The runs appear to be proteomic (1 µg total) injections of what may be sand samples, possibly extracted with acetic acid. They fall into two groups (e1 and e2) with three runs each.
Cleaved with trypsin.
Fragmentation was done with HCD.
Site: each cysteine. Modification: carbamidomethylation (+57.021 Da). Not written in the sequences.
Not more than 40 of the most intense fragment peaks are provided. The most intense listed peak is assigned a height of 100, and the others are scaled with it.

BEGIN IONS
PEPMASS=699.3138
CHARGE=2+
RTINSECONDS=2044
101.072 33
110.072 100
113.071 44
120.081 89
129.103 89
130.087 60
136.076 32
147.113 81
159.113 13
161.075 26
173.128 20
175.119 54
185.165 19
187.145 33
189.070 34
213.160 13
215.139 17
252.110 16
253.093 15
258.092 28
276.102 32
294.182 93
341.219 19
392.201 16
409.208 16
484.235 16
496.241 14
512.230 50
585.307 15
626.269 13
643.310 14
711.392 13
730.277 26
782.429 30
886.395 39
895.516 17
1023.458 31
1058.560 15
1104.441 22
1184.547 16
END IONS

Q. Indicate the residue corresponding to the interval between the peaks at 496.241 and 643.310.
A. The difference is 147.069, which corresponds to phenylalanine (F), residue mass 147.068.

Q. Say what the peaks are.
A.
y1 +K: 147.113
y2 +F: 294.182
y3 +D: 409.208
y4 +S: 496.241
y5 +F: 643.310
y7 +NE: 886.395
y8 +H: 1023.458
b2 +GM: 189.070
b3 +S: 276.102
b5 +VH: 512.230
b6 +N: 626.269
b10: 1104.441
y1-H2O: 129.103
y1-NH3: 130.087
b3-H2O: 258.092
a2: 161.075
a5: 484.235
HN internal: 252.110
Imm-H: 110.072
Imm-F: 120.081

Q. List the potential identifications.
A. GMSVHNEFSDFK
Certainty: confident
Also possible: nothing close